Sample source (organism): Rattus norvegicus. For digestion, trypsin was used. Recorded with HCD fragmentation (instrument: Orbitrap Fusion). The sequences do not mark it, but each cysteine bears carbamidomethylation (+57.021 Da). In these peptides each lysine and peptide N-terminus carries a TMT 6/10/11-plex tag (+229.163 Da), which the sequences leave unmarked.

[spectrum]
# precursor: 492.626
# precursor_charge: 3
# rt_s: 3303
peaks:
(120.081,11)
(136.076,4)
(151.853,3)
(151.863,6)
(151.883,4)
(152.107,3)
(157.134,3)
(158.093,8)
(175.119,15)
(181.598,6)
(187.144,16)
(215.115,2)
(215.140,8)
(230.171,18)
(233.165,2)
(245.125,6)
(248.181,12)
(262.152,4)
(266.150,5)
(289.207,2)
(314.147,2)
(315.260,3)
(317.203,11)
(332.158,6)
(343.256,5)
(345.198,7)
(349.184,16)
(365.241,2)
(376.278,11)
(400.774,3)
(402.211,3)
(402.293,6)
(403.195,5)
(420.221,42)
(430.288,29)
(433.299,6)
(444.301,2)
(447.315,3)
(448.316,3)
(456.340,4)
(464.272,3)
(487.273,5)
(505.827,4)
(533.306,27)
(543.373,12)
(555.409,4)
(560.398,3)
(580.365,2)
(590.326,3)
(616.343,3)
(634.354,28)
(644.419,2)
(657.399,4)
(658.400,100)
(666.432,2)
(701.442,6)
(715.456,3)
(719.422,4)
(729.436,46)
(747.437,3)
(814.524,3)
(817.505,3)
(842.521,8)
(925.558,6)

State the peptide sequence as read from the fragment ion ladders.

Neutral mass 1474.856 Da (precursor m/z 492.626, 3+).

y series | from C-terminus | start H2O + H+ (19.018):
y1 175.119: +156.101 = R
y2 262.152: +87.033 = S
y3 349.184: +87.032 = S
y4 420.221: +71.037 = A
y5 533.306: +113.085 = L/I
y6 634.354: +101.048 = T
y7 747.437: +113.083 = L/I
The last y ion falls 728.43 short of MH+, which corresponds to an unassigned stretch

b ladder, read from the N-terminal end, beginning with a proton (1.007):
b1 317.203: +316.196 = S with the terminal +229.16
b2 430.288: +113.085 = L/I
b3 543.373: +113.085 = L/I
b4 658.400: +115.027 = D
b5 729.436: +71.036 = A
b6 842.521: +113.085 = L/I

Peptide match SLLDALTLASSR; calc. mass 1474.856 Da. The ladders do not distinguish L from I.

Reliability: 99%
Peak labels: 158.093 y1-17 | 175.119 y1 | 187.144 int(LT-28) | 215.140 int(LT) | 230.171 intact tag | 245.125 y2-17 | 262.152 y2 | 289.207 a1 | 317.203 b1 | 332.158 y3-17 | 349.184 y3 | 402.211 y4-18 | 402.293 a2 | 403.195 y4-17 | 420.221 y4 | 430.288 b2 | 533.306 y5 | 543.373 b3 | 616.343 y6-18 | 634.354 y6 | 658.400 b4 | 701.442 a5 | 729.436 b5 | 747.437 y7 | 814.524 a6 | 842.521 b6 | 925.558 b7-18